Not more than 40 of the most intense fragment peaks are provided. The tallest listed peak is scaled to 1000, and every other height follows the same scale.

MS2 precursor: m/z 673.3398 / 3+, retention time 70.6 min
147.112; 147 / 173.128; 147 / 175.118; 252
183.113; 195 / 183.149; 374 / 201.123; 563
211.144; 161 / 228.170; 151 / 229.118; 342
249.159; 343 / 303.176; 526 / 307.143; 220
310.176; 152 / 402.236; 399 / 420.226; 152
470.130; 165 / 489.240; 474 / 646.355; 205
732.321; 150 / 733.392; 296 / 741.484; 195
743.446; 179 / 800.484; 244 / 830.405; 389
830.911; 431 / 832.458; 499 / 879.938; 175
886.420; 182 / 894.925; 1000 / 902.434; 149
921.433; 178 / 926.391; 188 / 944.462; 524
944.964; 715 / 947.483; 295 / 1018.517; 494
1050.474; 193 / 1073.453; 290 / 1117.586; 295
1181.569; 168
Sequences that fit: {"KVEGTAFVIFGIQDGEQR plus an aluminium ion in place of three protons (+23.958 Da), site not determined": 0.40, "another sequence or form": 0.60}
Precursor neutral mass: 2016.998 Da
Explained peaks:
147.112; 147 <unknown> / 173.128; 147 <unknown> / 175.118; 252 <y1>
183.113; 195 <unknown> / 183.149; 374 <unknown> / 201.123; 563 <unknown>
211.144; 161 <b2-NH3> / 228.170; 151 <b2> / 229.118; 342 <unknown>
249.159; 343 <unknown> / 303.176; 526 <y2> / 307.143; 220 <unknown>
310.176; 152 <unknown> / 402.236; 399 <unknown> / 420.226; 152 <unknown>
470.130; 165 <unknown> / 489.240; 474 <y4> / 646.355; 205 <unknown>
732.321; 150 <unknown> / 733.392; 296 <b7> / 741.484; 195 <unknown>
743.446; 179 <unknown> / 800.484; 244 <unknown> / 830.405; 389 <unknown>
830.911; 431 <unknown> / 832.458; 499 <b8> / 879.938; 175 <unknown>
886.420; 182 <unknown> / 894.925; 1000 <unknown> / 902.434; 149 <unknown>
921.433; 178 <unknown> / 926.391; 188 <y8> / 944.462; 524 <unknown>
944.964; 715 <unknown> / 947.483; 295 <unknown> / 1018.517; 494 <unknown>
1050.474; 193 <unknown> / 1073.453; 290 <y9> / 1117.586; 295 <unknown>
1181.569; 168 <unknown>

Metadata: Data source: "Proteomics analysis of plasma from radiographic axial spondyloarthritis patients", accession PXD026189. The material is from Homo sapiens. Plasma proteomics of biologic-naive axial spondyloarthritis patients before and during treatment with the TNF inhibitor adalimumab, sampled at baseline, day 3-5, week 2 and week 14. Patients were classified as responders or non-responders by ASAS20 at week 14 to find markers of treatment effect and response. Recorded for this sample: material: depleted plasma; time: baseline; treatment: none (pre-treatment); clinical group: axial spondyloarthritis, non-responder. Digested with trypsin. Instrument = Q Exactive HF.